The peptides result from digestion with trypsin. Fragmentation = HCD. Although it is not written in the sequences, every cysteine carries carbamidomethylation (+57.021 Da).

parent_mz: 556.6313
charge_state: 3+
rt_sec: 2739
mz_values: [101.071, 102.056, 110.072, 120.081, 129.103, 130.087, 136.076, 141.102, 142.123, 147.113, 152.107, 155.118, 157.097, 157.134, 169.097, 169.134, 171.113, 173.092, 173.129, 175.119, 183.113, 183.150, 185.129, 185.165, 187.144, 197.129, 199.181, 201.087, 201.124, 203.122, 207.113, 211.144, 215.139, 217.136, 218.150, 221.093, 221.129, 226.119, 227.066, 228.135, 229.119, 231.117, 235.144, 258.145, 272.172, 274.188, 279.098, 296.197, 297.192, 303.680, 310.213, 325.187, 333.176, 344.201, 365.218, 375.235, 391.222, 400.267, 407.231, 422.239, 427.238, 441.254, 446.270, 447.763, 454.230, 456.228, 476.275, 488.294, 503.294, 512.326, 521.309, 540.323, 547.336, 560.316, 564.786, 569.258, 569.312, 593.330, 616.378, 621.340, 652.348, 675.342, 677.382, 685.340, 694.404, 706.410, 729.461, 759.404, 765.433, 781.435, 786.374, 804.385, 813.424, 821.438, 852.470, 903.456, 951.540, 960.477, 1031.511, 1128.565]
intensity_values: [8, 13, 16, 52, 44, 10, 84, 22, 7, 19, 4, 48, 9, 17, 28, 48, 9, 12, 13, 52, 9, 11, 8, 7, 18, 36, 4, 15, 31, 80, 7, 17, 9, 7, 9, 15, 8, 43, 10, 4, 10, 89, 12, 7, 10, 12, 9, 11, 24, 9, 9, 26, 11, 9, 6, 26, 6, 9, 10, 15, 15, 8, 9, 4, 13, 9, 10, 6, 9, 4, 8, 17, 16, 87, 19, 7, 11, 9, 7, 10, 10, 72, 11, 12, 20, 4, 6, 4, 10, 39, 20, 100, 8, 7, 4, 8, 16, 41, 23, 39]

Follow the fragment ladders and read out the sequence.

Precursor (3+) at m/z 556.6313: neutral mass 1666.872 Da.

The y ions, taken from the C-terminus, build up from water plus a proton (19.018):
y1 175.119: +156.101 = R
y2 274.188: +99.069 = V
y3 375.235: +101.047 = T
y4 503.294: +128.059 = Q
y5 560.316: +57.022 = G
y6 675.342: +115.026 = D
y7 804.385: +129.043 = E
y8 903.456: +99.071 = V
y9 960.477: +57.021 = G
y10 1031.511: +71.034 = A
y11 1128.565: +97.054 = P
Delta (MH+ - last y): 539.31 = residues left unassigned

b ladder from the N-terminus, baseline proton = 1.007:
b2 231.117: +230.110 = a gap consistent with E + T, or M + V
b3 344.201: +113.084 = L/I
b4 441.254: +97.053 = P
b5 540.323: +99.069 = V
b? 765.433: +225.110 = a gap consistent with P + Q

These singly charged ions give only part of the sequence: (230.110 Da)LPVPAGVEDGQTVR. Mass does not tell L from I, so L stands for either.

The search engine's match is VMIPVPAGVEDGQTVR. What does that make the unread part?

230.110 Da is VM, whose residues add up to 230.109.
Total: 1666.871 Da calculated, 1666.872 Da from the precursor.

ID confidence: firm, 99%
Labelled peaks: y7 at 804.385; b2 at 231.117; y5 at 560.316; a2 at 203.122; y6 at 675.342; y1 at 175.119; internal PAG at 226.119; y9 at 960.477; y11 at 1128.565; y3 at 375.235; internal VPAG at 325.187; y10 at 1031.511; y7-H2O at 786.374; y11++ at 564.786; b5 at 540.323; internal PVPAG at 422.239; imm E at 102.056; internal PAGVE at 454.230; y2 at 274.188; b8 at 765.433; b3 at 344.201; internal IPV at 310.213; y4 at 503.294; internal PVPAGV at 521.309; b4 at 441.254; imm Q at 101.071; y8 at 903.456; internal PAGVED at 569.258; internal PVPA at 365.218; a5 at 512.326; internal AGV at 228.135